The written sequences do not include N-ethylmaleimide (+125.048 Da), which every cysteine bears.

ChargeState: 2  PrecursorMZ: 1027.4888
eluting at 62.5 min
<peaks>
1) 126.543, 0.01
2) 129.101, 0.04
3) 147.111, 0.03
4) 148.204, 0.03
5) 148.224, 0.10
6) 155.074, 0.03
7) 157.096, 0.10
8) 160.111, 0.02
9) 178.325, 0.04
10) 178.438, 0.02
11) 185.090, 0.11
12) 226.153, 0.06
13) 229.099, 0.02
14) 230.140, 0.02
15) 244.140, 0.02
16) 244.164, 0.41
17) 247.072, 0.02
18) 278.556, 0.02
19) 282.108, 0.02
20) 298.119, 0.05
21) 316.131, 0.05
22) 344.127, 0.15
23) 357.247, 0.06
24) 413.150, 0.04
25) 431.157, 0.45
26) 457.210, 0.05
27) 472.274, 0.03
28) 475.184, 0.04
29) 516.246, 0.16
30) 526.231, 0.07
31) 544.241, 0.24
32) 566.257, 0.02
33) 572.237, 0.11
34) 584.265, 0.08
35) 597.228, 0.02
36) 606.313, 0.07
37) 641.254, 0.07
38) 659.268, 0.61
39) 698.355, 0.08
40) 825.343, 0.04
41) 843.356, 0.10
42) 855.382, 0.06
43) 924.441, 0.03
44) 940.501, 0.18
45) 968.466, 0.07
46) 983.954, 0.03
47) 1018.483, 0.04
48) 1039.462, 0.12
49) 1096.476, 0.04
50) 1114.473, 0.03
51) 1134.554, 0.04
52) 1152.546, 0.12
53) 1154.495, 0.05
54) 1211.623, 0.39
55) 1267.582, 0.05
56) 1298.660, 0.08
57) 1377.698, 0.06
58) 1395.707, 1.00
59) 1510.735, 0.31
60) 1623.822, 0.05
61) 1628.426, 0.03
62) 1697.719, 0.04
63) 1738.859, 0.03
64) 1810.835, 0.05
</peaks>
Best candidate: SPMDIDPSPSSPNSGIDIPK
P(correct): 99%
Modifications: none
Molecular formula: C87H140N22O33S
Monoisotopic mass: 2052.9674 Da
Backbone bonds with an ion: 12 of 19
Protein: BY PROTMAP: gi|472587165|gb|EMS24664.1| zinc metalloprotease [Rhodosporidium toruloides NP11] gi|647394648|emb|CDR35881.1| RHTO0S01e09296g1_1 [Rhodosporidium toruloides] (FGENESH: predicted gene_2.470, A0A0K3CA83)
Position in protein: 2-21
Taxon: Rhodotorula toruloides
Fragment ions:
ion	m/z
y1	147.111
y2	244.164
y3	357.247
y4	472.274
y9	940.501
y12	1211.623
y12(2+)	606.313
y13	1298.660
y14	1395.707
y14(2+)	698.355
y15	1510.735
y16	1623.822
y17	1738.859
b2	185.090
b3	316.131
b4	431.157
b5	544.241
b6	659.268
b8	843.356
b11	1114.473
b17	1697.719
b18	1810.835
y1-H2O	129.101
y2-H2O	226.153
y14-H2O	1377.698
b3-H2O	298.119
b4-H2O	413.150
b5-H2O	526.231
b6-H2O	641.254
b8-H2O	825.343
b11-H2O	1096.476
a2	157.096
a5	516.246
prec-H2O(2+)	1018.483
internal PM	229.099
internal MD	247.072
internal PMD	344.127
internal PMDI	457.210
internal MDID	475.184
internal PMDID	572.237
internal PNSGID	584.265

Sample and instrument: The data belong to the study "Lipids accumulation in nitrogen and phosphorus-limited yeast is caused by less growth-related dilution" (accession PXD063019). Organisms in this study: Yarrowia lipolytica and Rhodotorula toruloides. Sample details: strain: IFO0880; material: cells; method: label-free data-dependent acquisition, Orbitrap Fusion Lumos. The proteins were cleaved with trypsin. MS/MS fragmentation: HCD.